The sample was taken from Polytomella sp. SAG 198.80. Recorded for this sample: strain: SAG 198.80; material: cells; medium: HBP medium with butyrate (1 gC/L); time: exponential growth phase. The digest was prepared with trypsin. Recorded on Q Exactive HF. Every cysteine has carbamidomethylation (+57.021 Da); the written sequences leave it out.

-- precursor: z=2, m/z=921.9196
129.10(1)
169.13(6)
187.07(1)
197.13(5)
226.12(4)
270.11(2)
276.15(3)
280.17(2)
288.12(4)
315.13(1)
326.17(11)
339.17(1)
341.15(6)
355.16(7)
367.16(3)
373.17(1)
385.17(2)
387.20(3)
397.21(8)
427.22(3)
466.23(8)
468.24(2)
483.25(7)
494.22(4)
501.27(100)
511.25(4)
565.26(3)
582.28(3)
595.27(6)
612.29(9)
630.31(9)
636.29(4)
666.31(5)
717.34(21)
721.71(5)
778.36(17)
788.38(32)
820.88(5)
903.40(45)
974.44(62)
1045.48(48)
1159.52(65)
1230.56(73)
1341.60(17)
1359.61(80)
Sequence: ADTPVEANAADASEPQEK
Confidence: 0.99
Mods: none
Molecular formula: C75H119N21O33
Monoisotopic mass: 1841.8279 Da
Precursor mass error: -1.8 ppm
Bond coverage: 14 of 17
From protein: Uncharacterized protein (PPAR00522_LOCUS2978, A0A7S0UTY1)
Residues the ladder does not order: A1-D2, P15-Q16, E17-K18
Peak assignments: y1-H2O+ (129.10); int PV-CO (169.13); b2+ (187.07); int PV (197.13); int PQ (226.12); b3-H2O+ (270.11); y2+ (276.15); b3+ (288.12); int EAN (315.13); int PVE (326.17); int EPQ (355.16); b4-H2O+ (367.16); b4+ (385.17); int PVEA (397.21); int TPVE (427.22); b5-H2O+ (466.23); y4-H2O+ (483.25); y4+ (501.27); int PVEAN (511.25); b6-H2O+ (595.27); y5-H2O+ (612.29); y5+ (630.31); b7-H2O+ (666.31); y6+ (717.34); y15++ (778.36); y7+ (788.38); y8+ (903.40); y9+ (974.44); y10+ (1045.48); y11+ (1159.52); y12+ (1230.56); y13-H2O+ (1341.60); y13+ (1359.61)